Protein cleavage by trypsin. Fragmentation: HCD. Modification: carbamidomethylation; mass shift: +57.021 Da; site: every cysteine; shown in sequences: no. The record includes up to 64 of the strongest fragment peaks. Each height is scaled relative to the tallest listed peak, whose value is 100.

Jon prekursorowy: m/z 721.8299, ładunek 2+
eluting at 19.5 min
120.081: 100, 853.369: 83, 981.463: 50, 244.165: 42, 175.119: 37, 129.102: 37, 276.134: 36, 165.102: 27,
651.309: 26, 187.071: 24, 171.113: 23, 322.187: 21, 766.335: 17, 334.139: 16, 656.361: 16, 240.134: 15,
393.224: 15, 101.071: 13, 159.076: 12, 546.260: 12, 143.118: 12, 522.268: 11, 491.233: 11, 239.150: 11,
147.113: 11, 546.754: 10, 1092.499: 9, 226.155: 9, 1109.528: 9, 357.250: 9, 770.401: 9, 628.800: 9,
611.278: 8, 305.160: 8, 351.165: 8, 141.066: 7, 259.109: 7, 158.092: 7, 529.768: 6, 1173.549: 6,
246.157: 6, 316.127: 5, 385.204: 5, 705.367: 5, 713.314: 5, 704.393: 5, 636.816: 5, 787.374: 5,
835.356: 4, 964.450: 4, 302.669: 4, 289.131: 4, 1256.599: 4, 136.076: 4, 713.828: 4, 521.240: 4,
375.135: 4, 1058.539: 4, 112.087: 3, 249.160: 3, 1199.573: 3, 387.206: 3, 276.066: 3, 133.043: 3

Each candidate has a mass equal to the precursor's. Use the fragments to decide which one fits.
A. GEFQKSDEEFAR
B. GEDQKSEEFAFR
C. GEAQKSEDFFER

The answer is A, GEFQKSDEEFAR. Compare the matched b and y ions: 14 for A, 6 for B and 5 for C.

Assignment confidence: near certain
Identified fragments: 101.071 immonium Q | 112.087 immonium R-NH3 | 120.081 immonium F | 158.092 y1-NH3 | 159.076 a2 | 175.119 y1 | 187.071 b2 | 246.157 y2 | 276.134 FQ internal | 316.127 b3-H2O | 334.139 b3 | 393.224 y3 | 491.233 y8++ | 522.268 y4 | 546.260 y9-H2O++ | 546.754 y9-NH3++ | 628.800 y10++ | 651.309 y5 | 713.314 p-NH3++ | 766.335 y6 | 835.356 y7-H2O | 853.369 y7 | 981.463 y8 | 1092.499 y9-NH3 | 1109.528 y9 | 1256.599 y10
Likely also present: VAVDCKNPSDLPK (2+, m/z 721.87): 147.113 y1 | 171.113 b2 | 244.165 y2 | 357.250 y3 | 656.361 y6 | 770.401 y7 | 787.374 b7 | 1173.549 y10 | 1199.573 b11